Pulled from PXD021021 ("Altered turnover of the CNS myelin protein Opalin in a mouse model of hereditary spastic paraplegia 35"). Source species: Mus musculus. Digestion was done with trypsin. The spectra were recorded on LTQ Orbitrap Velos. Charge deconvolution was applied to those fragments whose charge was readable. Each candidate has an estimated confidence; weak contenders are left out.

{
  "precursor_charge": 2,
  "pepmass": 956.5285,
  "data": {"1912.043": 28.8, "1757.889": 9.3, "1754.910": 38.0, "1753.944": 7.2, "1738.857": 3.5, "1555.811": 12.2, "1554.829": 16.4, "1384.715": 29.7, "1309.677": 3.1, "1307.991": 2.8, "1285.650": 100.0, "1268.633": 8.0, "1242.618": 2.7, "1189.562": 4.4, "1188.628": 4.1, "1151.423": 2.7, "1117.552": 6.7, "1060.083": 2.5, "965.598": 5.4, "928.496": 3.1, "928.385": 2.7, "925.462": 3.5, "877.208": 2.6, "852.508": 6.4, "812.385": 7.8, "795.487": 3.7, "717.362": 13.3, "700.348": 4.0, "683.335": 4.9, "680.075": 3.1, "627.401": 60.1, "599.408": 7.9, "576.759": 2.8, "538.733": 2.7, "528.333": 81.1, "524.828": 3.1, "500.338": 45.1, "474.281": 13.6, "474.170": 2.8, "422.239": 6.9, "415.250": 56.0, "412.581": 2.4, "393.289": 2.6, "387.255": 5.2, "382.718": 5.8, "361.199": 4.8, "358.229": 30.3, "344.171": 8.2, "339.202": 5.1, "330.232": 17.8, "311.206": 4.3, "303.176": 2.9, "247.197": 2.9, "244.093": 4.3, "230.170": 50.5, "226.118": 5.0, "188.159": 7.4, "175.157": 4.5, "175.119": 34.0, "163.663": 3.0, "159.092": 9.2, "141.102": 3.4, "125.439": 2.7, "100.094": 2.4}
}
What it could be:
1. (+229.16)-QGIVPAGLTENELWR - 0.99
Calculated mass: 1911.0417 Da
Error: +0.4 ppm
Cleavages seen: 11 of 14
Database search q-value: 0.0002
Order not fixed by the main ion series: P5-A6, T9-E10, N11-E12
Matched peaks: W immonium = 159.092; y1 = 175.119; int. PAG = 226.118; intact tag = 230.170; int. EN = 244.093; a1 = 330.232; int. PAGL = 339.202; y2-NH3 = 344.171; b1 = 358.229; y2 = 361.199; a2 = 387.255; b2 = 415.250; y3 = 474.281; a3 = 500.338; b3 = 528.333; a4 = 599.408; b4 = 627.401; y5-NH3 = 700.348; y5 = 717.362; b6 = 795.487; b7 = 852.508; b8 = 965.598; y9 = 1117.552; y11-NH3 = 1268.633; y11 = 1285.650; y12 = 1384.715; y14 = 1554.829; precursor = 1912.043